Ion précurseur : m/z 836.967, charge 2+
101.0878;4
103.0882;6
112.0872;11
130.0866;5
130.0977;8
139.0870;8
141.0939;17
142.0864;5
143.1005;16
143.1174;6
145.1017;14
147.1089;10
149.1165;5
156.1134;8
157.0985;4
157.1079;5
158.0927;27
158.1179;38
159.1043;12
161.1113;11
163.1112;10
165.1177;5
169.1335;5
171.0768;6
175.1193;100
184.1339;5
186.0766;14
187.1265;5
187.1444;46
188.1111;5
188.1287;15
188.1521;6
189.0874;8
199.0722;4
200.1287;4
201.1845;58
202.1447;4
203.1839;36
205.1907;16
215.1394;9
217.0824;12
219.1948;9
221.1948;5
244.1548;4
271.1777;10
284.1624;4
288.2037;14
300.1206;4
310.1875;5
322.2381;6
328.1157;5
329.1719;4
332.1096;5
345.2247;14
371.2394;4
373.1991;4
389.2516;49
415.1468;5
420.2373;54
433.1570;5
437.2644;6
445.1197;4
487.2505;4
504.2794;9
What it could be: {"[iTRAQ8plex]-DK[iTRAQ8plex]TSEDTIR": 0.99}
Modifications: an iTRAQ 8-plex tag on the N-terminus and an iTRAQ 8-plex tag on K2
Monoisotopic mass: 1671.9253 Da
Matched intensity: 36%
Bonds covered: 5 of 8
Observed mass: 1671.919 Da
Residues whose order the peaks leave open: K2-E5
Matched peaks:
112.0872: imm(R-NH3)
157.1079: y1-H2O+
158.0927: y1-NH3+
175.1193: y1+
271.1777: y2-NH3+
288.2037: y2+
332.1096: internal-SED
371.2394: y3-H2O+
389.2516: y3+
420.2373: b1+
433.1570: internal-TSED
487.2505: y4-NH3+
504.2794: y4+

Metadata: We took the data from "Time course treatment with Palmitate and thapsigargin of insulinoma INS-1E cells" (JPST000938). The material is from Rattus rattus. Conditions of this sample: material: INS-1E insulinoma cells; strain: INS-1E. Enzymatic digestion was performed using trypsin. Acquisition: HCD on LTQ Orbitrap Velos.